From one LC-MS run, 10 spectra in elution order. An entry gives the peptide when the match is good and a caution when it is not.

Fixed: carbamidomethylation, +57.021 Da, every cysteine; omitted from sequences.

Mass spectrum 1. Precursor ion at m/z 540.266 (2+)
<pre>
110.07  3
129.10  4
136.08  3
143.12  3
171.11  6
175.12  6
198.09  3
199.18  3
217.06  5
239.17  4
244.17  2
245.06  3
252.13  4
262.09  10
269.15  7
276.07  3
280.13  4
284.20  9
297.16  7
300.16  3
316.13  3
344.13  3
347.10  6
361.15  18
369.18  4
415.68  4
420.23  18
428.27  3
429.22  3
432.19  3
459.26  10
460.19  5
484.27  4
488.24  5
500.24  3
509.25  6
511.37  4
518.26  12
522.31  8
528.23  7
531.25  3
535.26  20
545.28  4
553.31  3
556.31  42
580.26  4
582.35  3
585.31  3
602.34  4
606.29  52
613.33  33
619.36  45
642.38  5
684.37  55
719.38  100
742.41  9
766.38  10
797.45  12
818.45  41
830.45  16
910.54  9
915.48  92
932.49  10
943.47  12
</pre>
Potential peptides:
* M(+15.99)NVLADCLK [0.99]
Modifications: oxidation on M1
Calculated mass: 1078.5151 Da
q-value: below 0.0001
Neutral mass: 1078.517 Da
What each peak is:
420.23  y3+
535.26  y4+
606.29  y5+
719.38  y6+
818.45  y7+
932.49  y8+
262.09  b2+
361.15  b3+
545.28  b5+
129.10  y1-H2O+
198.09  b2-CH4SO+
245.06  b2-NH3+
297.16  b3-CH4SO+
344.13  b3-NH3+
276.07  internal-DC
284.20  internal-VLA
300.16  internal-LAD
347.10  internal-ADC
460.19  internal-LADC

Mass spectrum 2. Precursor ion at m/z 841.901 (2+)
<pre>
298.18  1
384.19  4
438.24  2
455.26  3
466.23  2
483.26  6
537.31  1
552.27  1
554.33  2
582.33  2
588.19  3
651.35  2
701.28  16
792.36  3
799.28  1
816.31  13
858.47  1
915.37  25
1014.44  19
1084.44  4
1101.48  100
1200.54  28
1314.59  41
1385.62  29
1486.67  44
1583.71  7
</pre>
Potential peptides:
* SIPARGSTNSYATDDK [0.50]
Neutral mass: 1681.787 Da
What each peak is:
1014.44  y9+
1101.48  y10+
1314.59  y12+
1385.62  y13+
298.18  b3+
582.33  b6+
1084.44  y10-NH3+
651.35  b7-H2O+

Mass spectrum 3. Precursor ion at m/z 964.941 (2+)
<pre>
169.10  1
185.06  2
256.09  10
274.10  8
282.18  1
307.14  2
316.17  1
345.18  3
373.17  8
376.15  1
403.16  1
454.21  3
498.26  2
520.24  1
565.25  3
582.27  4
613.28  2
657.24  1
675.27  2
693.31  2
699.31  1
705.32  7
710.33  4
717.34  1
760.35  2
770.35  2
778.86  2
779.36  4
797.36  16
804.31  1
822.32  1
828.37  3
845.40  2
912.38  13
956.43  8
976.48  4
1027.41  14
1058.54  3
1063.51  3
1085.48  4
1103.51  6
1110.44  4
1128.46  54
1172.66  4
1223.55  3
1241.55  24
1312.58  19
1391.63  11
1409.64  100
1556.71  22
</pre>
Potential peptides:
* DSAVFPAITDDSQQFCK [0.99]
Modifications: only the fixed ones
Calculated mass: 1927.8622 Da
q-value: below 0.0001
Neutral mass: 1927.867 Da
What each peak is:
307.14  y2+
454.21  y3+
582.27  y4+
710.33  y5+
797.36  y6+
912.38  y7+
1027.41  y8+
1128.46  y9+
1241.55  y10+
1312.58  y11+
1409.64  y12+
705.32  y12++
1556.71  y13+
778.86  y13++
274.10  b3+
373.17  b4+
520.24  b5+
565.25  y4-NH3+
693.31  y5-NH3+
779.36  y6-H2O+
1110.44  y9-H2O+
1391.63  y12-H2O+
770.35  y13-NH3++
185.06  b2-H2O+
256.09  b3-H2O+
345.18  a4+
956.43  precursor-NH3++
169.10  internal-PA
282.18  internal-PAI
316.17  internal-FPA
498.26  internal-PAITD
613.28  internal-PAITDD

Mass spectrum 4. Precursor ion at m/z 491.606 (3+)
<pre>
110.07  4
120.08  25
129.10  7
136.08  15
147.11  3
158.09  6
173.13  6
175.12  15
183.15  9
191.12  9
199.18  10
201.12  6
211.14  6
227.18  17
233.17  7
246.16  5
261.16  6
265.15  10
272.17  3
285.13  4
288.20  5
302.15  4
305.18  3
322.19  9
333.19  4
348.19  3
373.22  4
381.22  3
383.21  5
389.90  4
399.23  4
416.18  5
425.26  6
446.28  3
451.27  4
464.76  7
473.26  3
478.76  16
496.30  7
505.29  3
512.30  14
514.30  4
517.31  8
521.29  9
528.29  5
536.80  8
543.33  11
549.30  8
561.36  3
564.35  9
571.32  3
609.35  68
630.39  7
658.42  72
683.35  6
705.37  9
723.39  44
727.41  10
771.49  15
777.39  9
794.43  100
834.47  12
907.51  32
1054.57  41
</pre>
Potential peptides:
* AFTVFLANPSHLR [0.99]
Modifications: none
Calculated mass: 1471.7936 Da
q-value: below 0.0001
Protein match: Non-specific serine/threonine protein kinase (BN1205_015350, B9Q562)
Neutral mass: 1471.796 Da
What each peak is:
175.12  y1+
288.20  y2+
425.26  y3+
512.30  y4+
609.35  y5+
305.18  y5++
723.39  y6+
794.43  y7+
907.51  y8+
1054.57  y9+
158.09  y1-NH3+
777.39  y7-NH3+
302.15  b3-H2O+
191.12  a2+
173.13  internal-TV-CO
201.12  internal-TV
233.17  internal-FL-CO
261.16  internal-FL
348.19  internal-FTV
110.07  H immonium
120.08  F immonium

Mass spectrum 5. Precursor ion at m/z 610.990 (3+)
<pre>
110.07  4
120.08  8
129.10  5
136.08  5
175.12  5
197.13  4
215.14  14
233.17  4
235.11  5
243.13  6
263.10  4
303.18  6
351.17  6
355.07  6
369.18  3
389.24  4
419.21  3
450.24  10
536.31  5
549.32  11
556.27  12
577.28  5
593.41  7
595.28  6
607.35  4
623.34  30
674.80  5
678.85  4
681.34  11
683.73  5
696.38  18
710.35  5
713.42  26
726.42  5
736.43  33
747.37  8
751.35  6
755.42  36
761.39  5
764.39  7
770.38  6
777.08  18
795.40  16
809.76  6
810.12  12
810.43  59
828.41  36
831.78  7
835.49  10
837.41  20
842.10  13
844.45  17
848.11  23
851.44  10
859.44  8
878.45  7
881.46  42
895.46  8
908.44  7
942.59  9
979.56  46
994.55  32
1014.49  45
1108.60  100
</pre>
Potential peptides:
* IEETLHNLANFVQFR [0.99]
Modifications: none
Calculated mass: 1829.9424 Da
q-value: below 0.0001
Protein match: NOL1/NOP2/sun family domain-containing protein (BN1205_082290, B9PTZ1)
Neutral mass: 1829.948 Da
What each peak is:
175.12  y1+
450.24  y3+
549.32  y4+
696.38  y5+
810.43  y6+
881.46  y7+
994.55  y8+
1108.60  y9+
623.34  y10++
859.44  y14++
243.13  b2+
837.41  b7+
419.21  b7++
215.14  a2+
110.07  H immonium
120.08  F immonium
Likely co-fragmented peptide: EIGSVISFLEK [z=2] - y3+ 389.24, y4+ 536.31, y6+ 736.43, y7+ 835.49

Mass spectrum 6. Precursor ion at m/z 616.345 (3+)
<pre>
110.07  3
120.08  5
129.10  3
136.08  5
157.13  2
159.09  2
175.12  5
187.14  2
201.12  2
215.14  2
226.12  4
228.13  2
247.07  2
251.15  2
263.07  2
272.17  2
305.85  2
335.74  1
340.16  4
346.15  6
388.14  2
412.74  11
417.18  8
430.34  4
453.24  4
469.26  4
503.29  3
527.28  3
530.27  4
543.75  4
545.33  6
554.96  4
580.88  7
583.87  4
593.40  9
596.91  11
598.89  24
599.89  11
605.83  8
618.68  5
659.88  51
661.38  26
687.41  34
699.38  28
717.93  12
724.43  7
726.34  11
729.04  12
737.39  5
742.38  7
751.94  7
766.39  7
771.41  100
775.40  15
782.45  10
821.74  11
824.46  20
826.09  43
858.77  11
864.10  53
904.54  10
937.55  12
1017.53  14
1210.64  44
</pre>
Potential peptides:
* ALPQNISADLHAAISAVR [0.90]
Modifications: none
Calculated mass: 1846.0061 Da
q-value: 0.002
Protein match: Putative nucleoporin FG repeat region protein (BN1205_098490, A0A125YJZ0)
Neutral mass: 1846.013 Da
What each peak is:
175.12  y1+
545.33  y5+
687.41  y7+
824.46  y8+
412.74  y8++
937.55  y9+
1210.64  y12+
605.83  y12++
554.96  y16+++
699.38  b14-H2O++
157.13  a2+
340.16  internal-PQN
453.24  internal-LPQN
110.07  H immonium

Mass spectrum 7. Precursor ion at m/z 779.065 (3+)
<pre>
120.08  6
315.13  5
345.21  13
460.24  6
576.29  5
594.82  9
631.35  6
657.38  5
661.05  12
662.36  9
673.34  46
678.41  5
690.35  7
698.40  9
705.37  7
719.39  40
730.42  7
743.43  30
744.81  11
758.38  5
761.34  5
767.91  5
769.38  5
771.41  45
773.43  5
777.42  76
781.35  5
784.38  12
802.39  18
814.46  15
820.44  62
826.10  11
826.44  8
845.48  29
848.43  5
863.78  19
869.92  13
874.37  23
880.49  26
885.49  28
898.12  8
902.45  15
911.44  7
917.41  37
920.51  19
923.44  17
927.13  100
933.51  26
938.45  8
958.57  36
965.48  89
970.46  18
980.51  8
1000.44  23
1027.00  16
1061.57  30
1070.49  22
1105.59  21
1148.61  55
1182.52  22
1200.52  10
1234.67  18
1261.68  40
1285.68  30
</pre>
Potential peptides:
* KDIEVLFLLEAM(+15.99)DEPCIQR [0.90]
Modifications: oxidation on M12
Calculated mass: 2334.1600 Da
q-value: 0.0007
Protein match: Heat shock protein 90, putative (BN1205_104350, B9QJS4)
Neutral mass: 2334.173 Da
What each peak is:
576.29  y4+
673.34  y5+
802.39  y6+
917.41  y7+
698.40  b6+
845.48  b7+
958.57  b8+
784.38  y6-H2O+
758.38  b13-H2O++
120.08  F immonium

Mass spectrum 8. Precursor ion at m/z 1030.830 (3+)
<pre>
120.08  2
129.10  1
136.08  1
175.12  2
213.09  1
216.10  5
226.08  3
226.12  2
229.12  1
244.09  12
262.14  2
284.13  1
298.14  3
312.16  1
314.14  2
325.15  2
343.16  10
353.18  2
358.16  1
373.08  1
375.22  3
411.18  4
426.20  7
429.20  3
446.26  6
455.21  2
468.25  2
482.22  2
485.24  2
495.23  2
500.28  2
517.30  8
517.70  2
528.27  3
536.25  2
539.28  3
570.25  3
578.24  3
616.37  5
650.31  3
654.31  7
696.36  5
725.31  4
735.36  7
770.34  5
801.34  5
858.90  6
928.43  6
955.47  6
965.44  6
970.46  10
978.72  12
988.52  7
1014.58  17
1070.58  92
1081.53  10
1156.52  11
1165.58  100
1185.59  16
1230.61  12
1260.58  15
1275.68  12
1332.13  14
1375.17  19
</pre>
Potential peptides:
* NEVSTTEPAEQIDDFTKDPDEIVAALDK [0.90]
Modifications: none
Calculated mass: 3089.4564 Da
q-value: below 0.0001
Protein match: ATP-dependent protease ATP-binding subunit,putative (BN1205_008690, V4ZB93)
Neutral mass: 3089.468 Da
What each peak is:
262.14  y2+
375.22  y3+
446.26  y4+
517.30  y5+
616.37  y6+
1070.58  y10+
1081.53  y19++
1165.58  y21++
244.09  b2+
343.16  b3+
129.10  y1-H2O+
500.28  y5-NH3+
226.08  b2-H2O+
325.15  b3-H2O+
216.10  a2+
213.09  internal-DP
229.12  internal-EV
298.14  internal-EPA
358.16  internal-DEI
426.20  internal-PAEQ
429.20  internal-TTEP
539.28  internal-PAEQI
654.31  internal-PAEQID
120.08  F immonium

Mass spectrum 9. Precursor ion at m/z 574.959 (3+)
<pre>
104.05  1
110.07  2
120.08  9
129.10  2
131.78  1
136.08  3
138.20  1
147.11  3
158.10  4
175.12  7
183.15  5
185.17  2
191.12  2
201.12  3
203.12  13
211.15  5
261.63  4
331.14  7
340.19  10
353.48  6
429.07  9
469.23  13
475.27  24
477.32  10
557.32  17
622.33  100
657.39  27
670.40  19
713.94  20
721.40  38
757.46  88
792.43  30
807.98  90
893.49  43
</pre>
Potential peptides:
* MVPLEEMTAVFNSVR [0.90]
Modifications: none
Calculated mass: 1721.8481 Da
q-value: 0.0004
Neutral mass: 1721.855 Da
What each peak is:
175.12  y1+
475.27  y4+
622.33  y5+
721.40  y6+
792.43  y7+
893.49  y8+
203.12  a2+
183.15  internal-PL-CO
211.15  internal-PL
340.19  internal-PLE
469.23  internal-PLEE
104.05  M immonium
120.08  F immonium

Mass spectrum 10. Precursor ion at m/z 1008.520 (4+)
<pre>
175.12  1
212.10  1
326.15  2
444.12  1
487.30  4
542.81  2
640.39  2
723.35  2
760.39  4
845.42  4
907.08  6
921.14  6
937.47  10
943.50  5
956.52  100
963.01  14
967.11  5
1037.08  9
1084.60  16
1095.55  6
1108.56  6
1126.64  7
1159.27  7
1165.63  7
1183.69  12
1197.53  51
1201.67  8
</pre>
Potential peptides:
* GGTQVDTEIEEKDEETKAFEALLSNIVKPVASDIQAR [0.60]
Neutral mass: 4030.051 Da
What each peak is:
175.12  y1+
487.30  y4+
760.39  y7+
956.52  y9+
1084.60  y10+
542.81  y10++
1183.69  y11+
845.42  b23+++
1126.64  y21-H2O++
326.15  b4-H2O+

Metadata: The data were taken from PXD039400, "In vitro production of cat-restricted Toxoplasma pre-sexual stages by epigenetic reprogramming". Organisms in this study: Homo sapiens and Toxoplasma gondii RH. The sample: strain: RH AP2XII-1 mAID / AP2XI-2 mAID; material: infected human foreskin fibroblast cells; genotype: AP2XII-1 and AP2XI-2 conditional double knockdown (auxin-inducible degron); treatment: indole-3-acetic acid (AP2 depletion); time: 48 h; medium: DMEM with 10% fetal bovine serum. Proteolysis: trypsin. Data acquired on Q Exactive HF.